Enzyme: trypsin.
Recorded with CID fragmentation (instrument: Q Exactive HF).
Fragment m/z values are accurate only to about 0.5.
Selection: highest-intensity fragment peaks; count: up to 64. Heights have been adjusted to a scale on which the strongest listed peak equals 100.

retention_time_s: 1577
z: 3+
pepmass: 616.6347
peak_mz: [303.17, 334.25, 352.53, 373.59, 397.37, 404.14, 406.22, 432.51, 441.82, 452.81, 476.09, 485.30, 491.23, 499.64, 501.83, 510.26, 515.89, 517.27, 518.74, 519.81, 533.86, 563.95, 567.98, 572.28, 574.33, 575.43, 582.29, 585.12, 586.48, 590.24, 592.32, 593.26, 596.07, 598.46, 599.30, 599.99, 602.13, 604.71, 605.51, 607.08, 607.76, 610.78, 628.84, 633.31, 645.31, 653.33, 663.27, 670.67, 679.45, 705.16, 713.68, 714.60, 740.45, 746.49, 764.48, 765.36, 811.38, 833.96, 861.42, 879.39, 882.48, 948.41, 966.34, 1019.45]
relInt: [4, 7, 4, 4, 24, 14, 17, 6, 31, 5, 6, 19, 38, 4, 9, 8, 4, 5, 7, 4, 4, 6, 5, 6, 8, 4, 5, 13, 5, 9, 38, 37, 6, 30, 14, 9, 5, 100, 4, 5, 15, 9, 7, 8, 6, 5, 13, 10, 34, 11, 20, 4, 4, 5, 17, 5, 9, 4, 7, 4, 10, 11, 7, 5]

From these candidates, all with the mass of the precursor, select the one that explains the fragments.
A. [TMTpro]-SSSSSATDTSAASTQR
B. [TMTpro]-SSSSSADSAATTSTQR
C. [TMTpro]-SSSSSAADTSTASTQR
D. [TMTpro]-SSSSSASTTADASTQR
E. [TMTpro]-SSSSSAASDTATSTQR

E. Matched b and y ions by option: 8 for A, 9 for B, 10 for C, 8 for D and 13 for E.

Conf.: very strong
Peak identities: 303.17 is y2, 404.14 is y3, 406.22 is b6(2+), 441.82 is b7(2+), 485.30 is b8(2+), 491.23 is y4, 574.33 is y5-H2O, 575.43 is y5-H2O iso1, 592.32 is y5, 598.46 is y12(2+), 610.78 is prec-H2O(3+), 628.84 is b11(2+), 645.31 is y6-H2O, 653.33 is b4, 663.27 is y6, 679.45 is b12(2+), 740.45 is b5, 764.48 is y7 or b14-H2O(2+), 811.38 is b6, 861.42 is y8-H2O, 879.39 is y8, 882.48 is b7, 948.41 is y9-H2O, 966.34 is y9, 1019.45 is y10-H2O